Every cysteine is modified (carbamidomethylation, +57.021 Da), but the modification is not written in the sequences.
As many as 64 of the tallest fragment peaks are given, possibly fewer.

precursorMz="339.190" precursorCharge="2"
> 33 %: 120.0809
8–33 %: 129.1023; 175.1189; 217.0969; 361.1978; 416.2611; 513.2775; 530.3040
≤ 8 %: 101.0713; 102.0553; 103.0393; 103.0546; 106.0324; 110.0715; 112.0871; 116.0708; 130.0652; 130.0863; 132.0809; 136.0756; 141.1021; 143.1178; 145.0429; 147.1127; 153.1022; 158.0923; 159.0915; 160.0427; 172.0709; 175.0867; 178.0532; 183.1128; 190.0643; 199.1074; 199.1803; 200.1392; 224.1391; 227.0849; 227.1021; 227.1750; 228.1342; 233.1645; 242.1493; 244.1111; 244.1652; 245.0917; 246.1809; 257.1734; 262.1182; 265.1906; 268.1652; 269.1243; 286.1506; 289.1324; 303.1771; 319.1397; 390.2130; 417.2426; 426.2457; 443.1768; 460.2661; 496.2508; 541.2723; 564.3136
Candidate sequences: {"FGGGALR": "fairly high, 85%"}
Formula: C30H48N10O8 | Intensity explained: 50% | Bonds covered: 4 of 6 | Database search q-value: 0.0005 | Protein match: PDZ domain-containing protein (A0A1I8FAP0) | Residues: 246-252 | Protein's organism: Macrostomum lignano | Measured neutral mass: 676.365 Da | Residues whose order the peaks leave open: A5-L6
Annotation: 112.09 = imm. R-NH3, 120.08 = imm. F, 158.09 = y1-NH3, 172.07 = internal GGG, 175.12 = y1, 242.15 = internal GAL, 244.11 = b3-H2O, 262.12 = b3, 319.14 = b4, 416.26 = y4, 513.28 = y6-NH3, 530.30 = y6

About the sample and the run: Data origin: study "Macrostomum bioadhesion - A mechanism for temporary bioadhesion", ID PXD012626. The sample material stems from Macrostomum lignano. Conditions of this sample: strain: DV1; material: adhesive footprints. The proteins were cleaved with trypsin. MS2 spectra: HCD, acquired on Q Exactive.